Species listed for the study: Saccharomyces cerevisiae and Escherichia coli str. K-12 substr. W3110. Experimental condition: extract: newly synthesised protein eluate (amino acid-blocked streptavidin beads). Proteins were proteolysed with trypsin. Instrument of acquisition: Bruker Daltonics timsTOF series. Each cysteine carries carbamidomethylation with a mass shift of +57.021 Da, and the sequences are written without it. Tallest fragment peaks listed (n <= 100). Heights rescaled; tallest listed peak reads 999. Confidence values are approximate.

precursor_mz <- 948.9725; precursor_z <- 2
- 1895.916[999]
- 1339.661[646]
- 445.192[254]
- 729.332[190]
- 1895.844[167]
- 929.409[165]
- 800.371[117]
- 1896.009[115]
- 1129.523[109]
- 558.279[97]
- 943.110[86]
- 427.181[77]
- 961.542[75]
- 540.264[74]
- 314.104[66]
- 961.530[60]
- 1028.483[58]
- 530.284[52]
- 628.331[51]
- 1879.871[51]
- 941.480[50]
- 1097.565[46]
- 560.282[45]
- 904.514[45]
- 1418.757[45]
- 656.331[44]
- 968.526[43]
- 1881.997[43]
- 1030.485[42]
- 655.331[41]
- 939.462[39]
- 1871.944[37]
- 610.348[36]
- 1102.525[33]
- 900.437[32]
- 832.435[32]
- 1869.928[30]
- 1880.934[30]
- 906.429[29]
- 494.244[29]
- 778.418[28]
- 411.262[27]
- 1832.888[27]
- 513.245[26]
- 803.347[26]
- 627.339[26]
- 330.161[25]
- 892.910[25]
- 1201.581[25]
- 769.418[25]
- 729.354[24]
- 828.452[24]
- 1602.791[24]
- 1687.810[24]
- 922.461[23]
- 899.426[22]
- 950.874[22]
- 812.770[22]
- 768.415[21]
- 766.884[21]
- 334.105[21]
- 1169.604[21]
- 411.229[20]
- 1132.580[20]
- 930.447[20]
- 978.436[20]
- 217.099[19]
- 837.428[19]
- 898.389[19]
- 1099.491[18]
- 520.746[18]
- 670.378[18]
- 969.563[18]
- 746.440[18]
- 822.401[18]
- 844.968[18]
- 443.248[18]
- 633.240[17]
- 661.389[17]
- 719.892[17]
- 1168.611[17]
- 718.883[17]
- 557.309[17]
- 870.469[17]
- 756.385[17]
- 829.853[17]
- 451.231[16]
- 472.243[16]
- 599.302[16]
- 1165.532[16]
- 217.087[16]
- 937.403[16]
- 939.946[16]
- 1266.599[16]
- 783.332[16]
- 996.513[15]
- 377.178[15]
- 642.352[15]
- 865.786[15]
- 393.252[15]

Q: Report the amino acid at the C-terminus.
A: R = arginine.

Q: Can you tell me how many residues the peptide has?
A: 17 residues long.

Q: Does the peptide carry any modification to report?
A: No, none.

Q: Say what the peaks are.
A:
729.33	y6
800.37	y7
929.41	y8
1028.48	y9
1129.52	y10
1339.66	y12
445.19	b4
558.28	b5
655.33	b6
768.42	b7
968.53	b9
1097.57	b10
1168.61	b11
783.33	y7-NH3
427.18	b4-H2O
540.26	b5-H2O
530.28	a5
411.26	int PITV
443.25	int ITVE
1169.60	b11 isotope

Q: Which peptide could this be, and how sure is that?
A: IDDTLPITVEAPEACPR
Certainty: 99%

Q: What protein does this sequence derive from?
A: Phenylalanine--tRNA ligase beta subunit (pheT, Q8XE32, Escherichia coli), residues 199 to 215.

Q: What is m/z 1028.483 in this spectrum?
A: m/z 1028.483 is labelled y9, which refers to the last 9 residues (VEAPEACPR), charge 1+.

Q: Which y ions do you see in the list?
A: y6, y7, y8, y9, y10 and y12.

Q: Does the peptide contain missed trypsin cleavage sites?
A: No.